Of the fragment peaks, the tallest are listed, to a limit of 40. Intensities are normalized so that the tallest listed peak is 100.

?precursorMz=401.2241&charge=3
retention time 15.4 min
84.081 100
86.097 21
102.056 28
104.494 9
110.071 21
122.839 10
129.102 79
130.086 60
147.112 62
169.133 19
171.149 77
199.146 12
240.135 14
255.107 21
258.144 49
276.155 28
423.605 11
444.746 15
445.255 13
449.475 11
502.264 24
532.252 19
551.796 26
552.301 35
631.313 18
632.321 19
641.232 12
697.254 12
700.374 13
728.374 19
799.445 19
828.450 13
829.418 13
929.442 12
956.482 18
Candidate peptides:
- VVDRPYPVEK 99%
Modified residues: none | Calculated monoisotopic mass: 1200.6503 Da | Precursor mass error: +0.2 ppm | Share of listed intensity explained: 66% | Backbone bonds with an ion: 5 of 9 | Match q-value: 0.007 | Protein match: Titin-like (LOC103505019, A0A1S4E664) | Position in protein: 555-564 | Taxon: Diaphorina citri | Observed mass: 1200.650 Da | Order taken from the database: R4-V8
Peak annotations: 84.081: imm K-17; 102.056: imm E; 129.102: y1-18; 130.086: y1-17; 147.112: y1; 171.149: a2; 199.146: b2; 258.144: y2-18; 276.155: y2; 444.746: y7(2+); 502.264: y8(2+); 532.252: int. DRPY; 551.796: y9(2+); 552.301: y9(2+) isotope

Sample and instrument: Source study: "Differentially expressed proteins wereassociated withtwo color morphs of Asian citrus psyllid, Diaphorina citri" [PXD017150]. Material from Diaphorina citri was analysed. The study compares protein profiles of blue and non-blue (gray and yellow) color morphs of the Asian citrus psyllid, which differ in flight capacity and in how efficiently they transmit the Huanglongbing-associated bacterium. It also asks how infection with that bacterium changes the abundance of immunity-related proteins in each morph. enzyme=trypsin. Run on Q Exactive.